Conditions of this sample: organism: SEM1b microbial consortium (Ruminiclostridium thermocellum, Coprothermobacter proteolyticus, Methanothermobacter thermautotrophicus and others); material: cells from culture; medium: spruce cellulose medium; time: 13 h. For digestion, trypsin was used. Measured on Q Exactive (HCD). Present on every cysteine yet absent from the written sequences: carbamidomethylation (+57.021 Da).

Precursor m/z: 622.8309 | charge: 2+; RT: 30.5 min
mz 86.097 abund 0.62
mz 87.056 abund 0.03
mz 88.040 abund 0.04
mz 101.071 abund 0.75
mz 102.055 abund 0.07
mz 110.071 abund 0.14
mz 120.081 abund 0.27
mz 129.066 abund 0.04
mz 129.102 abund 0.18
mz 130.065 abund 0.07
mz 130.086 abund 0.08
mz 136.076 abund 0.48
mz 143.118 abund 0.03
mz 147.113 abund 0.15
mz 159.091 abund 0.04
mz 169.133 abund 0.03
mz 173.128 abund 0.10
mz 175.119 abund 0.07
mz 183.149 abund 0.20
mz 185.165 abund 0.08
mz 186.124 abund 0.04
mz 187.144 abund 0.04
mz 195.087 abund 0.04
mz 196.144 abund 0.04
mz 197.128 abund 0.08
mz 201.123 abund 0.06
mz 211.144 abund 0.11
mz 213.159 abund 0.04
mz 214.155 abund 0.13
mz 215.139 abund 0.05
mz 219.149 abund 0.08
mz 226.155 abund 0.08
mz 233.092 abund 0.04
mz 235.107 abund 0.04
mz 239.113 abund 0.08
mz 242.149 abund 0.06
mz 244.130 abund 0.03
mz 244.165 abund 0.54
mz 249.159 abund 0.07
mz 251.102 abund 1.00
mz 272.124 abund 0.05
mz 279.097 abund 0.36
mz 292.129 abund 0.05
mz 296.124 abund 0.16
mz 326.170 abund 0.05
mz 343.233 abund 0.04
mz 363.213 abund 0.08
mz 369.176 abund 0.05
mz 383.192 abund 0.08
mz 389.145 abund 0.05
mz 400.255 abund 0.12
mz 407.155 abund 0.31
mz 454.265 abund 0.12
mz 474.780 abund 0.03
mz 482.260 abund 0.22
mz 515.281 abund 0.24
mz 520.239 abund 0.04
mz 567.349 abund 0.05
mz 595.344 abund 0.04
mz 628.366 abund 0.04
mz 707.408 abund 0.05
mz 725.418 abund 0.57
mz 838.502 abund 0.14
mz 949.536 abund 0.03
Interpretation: DYQLPIN(deam)GVPK [0.99]
Modifications: deamidation on N7; Chemical formula: C57H89N13O18; Theoretical neutral mass: 1243.6449 Da; Backbone bonds with an ion: 9 of 10; Protein's organism: Coprothermobacter proteolyticus
Fragment annotation:
mz 86.097 abund 0.62 "imm(L/I)"
mz 87.056 abund 0.03 "none"
mz 88.040 abund 0.04 "a1"
mz 101.071 abund 0.75 "imm(Q)"
mz 102.055 abund 0.07 "none"
mz 110.071 abund 0.14 "none"
mz 120.081 abund 0.27 "none"
mz 129.066 abund 0.04 "none"
mz 129.102 abund 0.18 "y1-H2O"
mz 130.065 abund 0.07 "none"
mz 130.086 abund 0.08 "y1-NH3"
mz 136.076 abund 0.48 "imm(Y)"
mz 143.118 abund 0.03 "none"
mz 147.113 abund 0.15 "y1"
mz 159.091 abund 0.04 "none"
mz 169.133 abund 0.03 "int VP-CO"
mz 173.128 abund 0.10 "none"
mz 175.119 abund 0.07 "none"
mz 183.149 abund 0.20 "int LP-CO"
mz 185.165 abund 0.08 "none"
mz 186.124 abund 0.04 "none"
mz 187.144 abund 0.04 "none"
mz 195.087 abund 0.04 "none"
mz 196.144 abund 0.04 "none"
mz 197.128 abund 0.08 "int VP"
mz 201.123 abund 0.06 "none"
mz 211.144 abund 0.11 "int LP"
mz 213.159 abund 0.04 "none"
mz 214.155 abund 0.13 "int QL-CO"
mz 215.139 abund 0.05 "none"
mz 219.149 abund 0.08 "none"
mz 226.155 abund 0.08 "y2-H2O"
mz 233.092 abund 0.04 "none"
mz 235.107 abund 0.04 "none"
mz 239.113 abund 0.08 "none"
mz 242.149 abund 0.06 "int QL"
mz 244.130 abund 0.03 "none"
mz 244.165 abund 0.54 "y2"
mz 249.159 abund 0.07 "none"
mz 251.102 abund 1.00 "a2"
mz 272.124 abund 0.05 "int N(deam)GV"
mz 279.097 abund 0.36 "b2"
mz 292.129 abund 0.05 "int YQ"
mz 296.124 abund 0.16 "none"
mz 326.170 abund 0.05 "int PIN(deam)"
mz 343.233 abund 0.04 "y3"
mz 363.213 abund 0.08 "y7++"
mz 369.176 abund 0.05 "int N(deam)GVP"
mz 383.192 abund 0.08 "int PIN(deam)G"
mz 389.145 abund 0.05 "b3-H2O"
mz 400.255 abund 0.12 "y4"
mz 407.155 abund 0.31 "b3"
mz 454.265 abund 0.12 "none"
mz 474.780 abund 0.03 "none"
mz 482.260 abund 0.22 "int PIN(deam)GV"
mz 515.281 abund 0.24 "y5"
mz 520.239 abund 0.04 "b4"
mz 567.349 abund 0.05 "none"
mz 595.344 abund 0.04 "none"
mz 628.366 abund 0.04 "y6"
mz 707.408 abund 0.05 "none"
mz 725.418 abund 0.57 "y7"
mz 838.502 abund 0.14 "y8"
mz 949.536 abund 0.03 "y9-NH3"